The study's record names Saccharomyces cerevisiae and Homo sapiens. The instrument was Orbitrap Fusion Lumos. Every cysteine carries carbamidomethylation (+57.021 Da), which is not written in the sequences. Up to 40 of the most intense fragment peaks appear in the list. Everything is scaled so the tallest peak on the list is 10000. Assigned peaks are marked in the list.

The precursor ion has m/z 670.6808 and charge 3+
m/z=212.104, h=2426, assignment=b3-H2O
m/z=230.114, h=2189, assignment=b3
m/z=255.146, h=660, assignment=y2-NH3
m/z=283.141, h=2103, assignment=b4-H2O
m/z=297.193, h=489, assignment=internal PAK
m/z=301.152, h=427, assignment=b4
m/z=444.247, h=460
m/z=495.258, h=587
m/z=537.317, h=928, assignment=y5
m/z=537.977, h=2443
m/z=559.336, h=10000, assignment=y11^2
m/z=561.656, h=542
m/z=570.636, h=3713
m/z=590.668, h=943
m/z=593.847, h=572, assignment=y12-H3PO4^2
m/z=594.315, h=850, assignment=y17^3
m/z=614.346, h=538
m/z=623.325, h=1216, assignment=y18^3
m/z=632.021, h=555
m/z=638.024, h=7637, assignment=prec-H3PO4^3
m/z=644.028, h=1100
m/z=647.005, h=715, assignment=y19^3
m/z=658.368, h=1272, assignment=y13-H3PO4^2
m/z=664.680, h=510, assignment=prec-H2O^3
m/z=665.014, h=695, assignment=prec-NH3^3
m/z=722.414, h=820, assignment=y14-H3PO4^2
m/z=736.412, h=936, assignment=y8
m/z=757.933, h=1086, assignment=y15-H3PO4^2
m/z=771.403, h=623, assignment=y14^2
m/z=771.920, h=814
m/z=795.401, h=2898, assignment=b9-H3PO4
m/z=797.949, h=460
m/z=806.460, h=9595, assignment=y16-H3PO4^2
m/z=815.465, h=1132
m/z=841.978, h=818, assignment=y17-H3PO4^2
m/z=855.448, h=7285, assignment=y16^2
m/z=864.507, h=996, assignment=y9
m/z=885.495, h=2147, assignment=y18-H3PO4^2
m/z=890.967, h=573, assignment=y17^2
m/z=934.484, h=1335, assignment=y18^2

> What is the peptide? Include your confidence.
AASAPAKES[+79.9663]PRKGAAPAPPR - 0.99